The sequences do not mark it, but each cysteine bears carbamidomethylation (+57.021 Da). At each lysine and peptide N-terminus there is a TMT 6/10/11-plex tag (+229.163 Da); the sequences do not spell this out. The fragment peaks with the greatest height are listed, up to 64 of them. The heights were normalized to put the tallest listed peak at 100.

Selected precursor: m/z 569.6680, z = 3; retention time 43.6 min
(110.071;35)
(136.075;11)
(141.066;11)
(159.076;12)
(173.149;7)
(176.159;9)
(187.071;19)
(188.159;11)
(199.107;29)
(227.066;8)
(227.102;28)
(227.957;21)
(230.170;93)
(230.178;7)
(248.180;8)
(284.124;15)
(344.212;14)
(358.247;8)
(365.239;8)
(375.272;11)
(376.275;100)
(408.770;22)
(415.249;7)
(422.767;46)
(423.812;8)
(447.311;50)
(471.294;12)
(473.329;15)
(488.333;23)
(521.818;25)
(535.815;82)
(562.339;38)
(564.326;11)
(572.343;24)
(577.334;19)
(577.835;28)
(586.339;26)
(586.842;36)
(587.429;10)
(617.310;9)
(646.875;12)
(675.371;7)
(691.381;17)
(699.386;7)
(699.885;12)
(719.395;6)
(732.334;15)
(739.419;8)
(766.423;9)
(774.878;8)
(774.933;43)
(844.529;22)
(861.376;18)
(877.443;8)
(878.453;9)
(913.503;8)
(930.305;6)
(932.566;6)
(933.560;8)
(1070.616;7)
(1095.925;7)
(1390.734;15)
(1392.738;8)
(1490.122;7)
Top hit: NASDDEIKK (high)
Mods: only the fixed ones
Theoretical neutral mass: 1705.9819 Da
Precursor mass error: +0.2 ppm
Bond coverage: 6 of 8
Protein: RE69804p (Tpr2, Q8IGL2)
Position in protein: 412-420
Taxon: Drosophila melanogaster
Fragment annotation: [(230.170, "cleaved tag"), (344.212, "b1"), (376.275, "y1"), (415.249, "b2"), (423.812, "y3 2+"), (488.333, "y4 2+"), (617.310, "b4"), (646.875, "y7 2+"), (732.334, "b5"), (861.376, "b6")]

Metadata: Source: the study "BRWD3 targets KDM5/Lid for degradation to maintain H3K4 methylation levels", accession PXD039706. Sample: Drosophila melanogaster. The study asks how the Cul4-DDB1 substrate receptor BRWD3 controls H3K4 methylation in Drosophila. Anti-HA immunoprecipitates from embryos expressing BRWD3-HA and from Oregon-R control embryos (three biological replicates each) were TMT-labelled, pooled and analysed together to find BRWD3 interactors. Recorded for this sample: material: embryos; time: 18-24 h after egg laying; extract: anti-HA immunoprecipitation; mixed conditions: BRWD3-HA IP and Oregon-R control IP, 3 replicates each. Protease used: trypsin. These are HCD spectra acquired on Orbitrap Fusion.